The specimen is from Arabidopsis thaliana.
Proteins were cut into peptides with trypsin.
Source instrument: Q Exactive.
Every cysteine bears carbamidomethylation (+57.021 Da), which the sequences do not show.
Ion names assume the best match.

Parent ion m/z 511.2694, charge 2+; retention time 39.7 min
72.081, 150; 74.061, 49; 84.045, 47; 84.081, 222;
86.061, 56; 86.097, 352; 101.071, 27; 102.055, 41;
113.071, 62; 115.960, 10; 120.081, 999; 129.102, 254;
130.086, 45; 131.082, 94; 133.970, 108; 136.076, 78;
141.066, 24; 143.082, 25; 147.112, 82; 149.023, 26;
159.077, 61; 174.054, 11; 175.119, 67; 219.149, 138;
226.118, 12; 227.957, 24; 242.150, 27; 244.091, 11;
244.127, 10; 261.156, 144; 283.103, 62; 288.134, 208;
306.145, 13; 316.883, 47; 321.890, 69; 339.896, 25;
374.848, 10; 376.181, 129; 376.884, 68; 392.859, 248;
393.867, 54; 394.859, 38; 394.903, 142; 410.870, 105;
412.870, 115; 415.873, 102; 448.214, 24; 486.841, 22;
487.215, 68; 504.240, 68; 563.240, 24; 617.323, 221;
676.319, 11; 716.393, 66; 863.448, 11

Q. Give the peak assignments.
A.
72.081  imm(V)
74.061  imm(T)
84.045  imm(Q-NH3)
84.081  imm(K-NH3)
86.097  imm(L/I)
101.071  imm(Q)
120.081  imm(F)
129.102  y1-H2O
130.086  y1-NH3
131.082  a2
141.066  b2-H2O
147.112  y1
159.077  b2
242.150  int. LQ
244.091  int. QD
244.127  y2-NH3
261.156  y2
288.134  b3-H2O
306.145  b3
376.181  y3
487.215  y4-NH3
504.240  y4
617.323  y5
716.393  y6
863.448  y7

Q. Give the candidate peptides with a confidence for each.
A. GTFVLQDNK, 0.99

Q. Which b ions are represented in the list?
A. b2 and b3.

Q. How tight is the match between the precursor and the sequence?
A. Expected m/z 511.2693; deviation +0.2 ppm.

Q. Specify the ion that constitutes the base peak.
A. The signal at m/z 120.081 corresponds to imm(F), namely the immonium ion of phenylalanine.